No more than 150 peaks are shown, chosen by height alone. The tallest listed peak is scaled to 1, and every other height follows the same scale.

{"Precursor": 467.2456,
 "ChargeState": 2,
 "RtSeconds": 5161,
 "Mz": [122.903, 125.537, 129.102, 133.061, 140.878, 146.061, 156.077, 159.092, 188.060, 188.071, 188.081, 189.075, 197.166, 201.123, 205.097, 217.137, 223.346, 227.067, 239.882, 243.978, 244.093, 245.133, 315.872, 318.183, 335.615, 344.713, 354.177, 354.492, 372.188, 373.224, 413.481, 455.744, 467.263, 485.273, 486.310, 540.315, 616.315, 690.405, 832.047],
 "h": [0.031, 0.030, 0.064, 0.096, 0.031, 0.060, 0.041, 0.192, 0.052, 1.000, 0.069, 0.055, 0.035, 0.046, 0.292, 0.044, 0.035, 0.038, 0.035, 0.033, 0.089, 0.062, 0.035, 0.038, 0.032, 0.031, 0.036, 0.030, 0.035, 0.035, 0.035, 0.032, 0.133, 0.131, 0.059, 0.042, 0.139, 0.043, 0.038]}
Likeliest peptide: DQKLMIW
Certainty: confident
PTMs: none | Calculated monoisotopic mass: 932.4790 Da | Precursor mass error: -2.5 ppm | Bond coverage: 5 of 6 | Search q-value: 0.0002 | Order not shown by the fragments: D1-Q2
Peak identities: 159.092 [immonium W], 205.097 [y(1)], 227.067 [b(2)-NH3], 244.093 [b(2)], 318.183 [y(2)], 354.177 [b(3)-H2O], 372.188 [b(3)], 373.224 [int KLM], 485.273 [b(4)], 486.310 [int KLMI], 616.315 [b(5)], 690.405 [y(5)]

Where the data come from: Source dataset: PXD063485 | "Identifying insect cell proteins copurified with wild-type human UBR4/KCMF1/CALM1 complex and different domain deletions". This sample is of Trichoplusia ni origin. Sample conditions: strain: High Five cells; material: purified recombinant human UBR4/KCMF1/CALM1 complex with copurified insect proteins; extract: HisTrap affinity and size-exclusion purification. Proteins were digested with Asp-N. Instrument: Orbitrap Exploris 480, HCD.